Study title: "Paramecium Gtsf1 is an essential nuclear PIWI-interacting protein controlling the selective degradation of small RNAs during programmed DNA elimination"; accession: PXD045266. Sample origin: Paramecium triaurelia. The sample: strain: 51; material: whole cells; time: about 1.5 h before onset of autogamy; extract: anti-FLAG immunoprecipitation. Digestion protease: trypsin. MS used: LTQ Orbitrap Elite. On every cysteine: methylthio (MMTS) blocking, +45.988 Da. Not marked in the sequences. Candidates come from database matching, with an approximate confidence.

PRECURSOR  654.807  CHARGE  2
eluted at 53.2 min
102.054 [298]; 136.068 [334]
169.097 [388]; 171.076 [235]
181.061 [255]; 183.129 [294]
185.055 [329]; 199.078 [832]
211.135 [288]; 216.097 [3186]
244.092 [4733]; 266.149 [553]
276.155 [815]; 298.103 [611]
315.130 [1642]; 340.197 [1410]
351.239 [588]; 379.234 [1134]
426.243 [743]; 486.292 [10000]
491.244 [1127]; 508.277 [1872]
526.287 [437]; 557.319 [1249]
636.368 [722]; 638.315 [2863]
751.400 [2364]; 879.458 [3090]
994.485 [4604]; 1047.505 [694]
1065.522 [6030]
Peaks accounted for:
| m/z | ion |
|---|---|
| 102.054 | immonium E |
| 216.097 | a2 |
| 244.092 | b2 |
| 276.155 | y2 |
| 298.103 | b3-NH3 |
| 315.130 | b3 |
| 491.244 | y4 |
| 638.315 | y5 |
| 751.400 | y6 |
| 879.458 | y8 |
| 994.485 | y9 |
| 1047.505 | y10-H2O |
| 1065.522 | y10 |
Peptide call: NEADGAIFNTEK
Match confidence: firm
Modifications: none
Share of listed intensity explained: 60%
Bonds covered: 7 of 11
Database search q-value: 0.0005
Observed mass: 1307.599 Da
Order not shown by the fragments: N1-E2, G5-A6, N9-T10, E11-K12